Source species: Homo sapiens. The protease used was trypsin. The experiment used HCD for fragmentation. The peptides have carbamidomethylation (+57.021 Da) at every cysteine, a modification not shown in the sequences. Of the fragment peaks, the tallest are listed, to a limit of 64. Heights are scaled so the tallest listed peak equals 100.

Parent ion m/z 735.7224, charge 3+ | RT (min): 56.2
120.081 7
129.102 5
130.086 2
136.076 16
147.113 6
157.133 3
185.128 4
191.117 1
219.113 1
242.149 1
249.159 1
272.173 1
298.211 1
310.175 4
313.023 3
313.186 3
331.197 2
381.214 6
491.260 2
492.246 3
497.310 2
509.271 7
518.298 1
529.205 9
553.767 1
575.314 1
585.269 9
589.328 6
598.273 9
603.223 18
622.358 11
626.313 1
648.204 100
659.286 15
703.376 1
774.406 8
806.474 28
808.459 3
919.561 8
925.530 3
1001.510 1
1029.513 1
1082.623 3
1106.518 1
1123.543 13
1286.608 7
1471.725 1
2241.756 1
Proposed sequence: KLEFAFANSDYLALLQAYK - 99%
Formula: C105H157N23O29; Precursor mass error: -2.9 ppm; Backbone bonds with an ion: 10 of 18; From protein: Putative ATP-dependent RNA helicase DHX57 (DHX57, Q6P158); Protein's organism: Homo sapiens
Marked peaks:
120.081 7 imm F
129.102 5 y1-18
130.086 2 y1-17
136.076 16 imm Y
147.113 6 y1
157.133 3 ?
185.128 4 ?
191.117 1 ?
219.113 1 ?
242.149 1 ?
249.159 1 ?
272.173 1 ?
298.211 1 internal-LAL
310.175 4 y2
313.023 3 ?
313.186 3 internal-LQA
331.197 2 ?
381.214 6 y3
491.260 2 y4-18
492.246 3 y4-17
497.310 2 ?
509.271 7 y4
518.298 1 b4
529.205 9 ?
553.767 1 b10-17(2+)
575.314 1 ?
585.269 9 ?
589.328 6 b5
598.273 9 ?
603.223 18 ?
622.358 11 y5
626.313 1 ?
648.204 100 ?
659.286 15 ?
703.376 1 ?
774.406 8 ?
806.474 28 y7
808.459 3 ?
919.561 8 y8
925.530 3 ?
1001.510 1 ?
1029.513 1 ?
1082.623 3 y9
1106.518 1 b10-17
1123.543 13 b10
1286.608 7 b11
1471.725 1 ?
2241.756 1 ?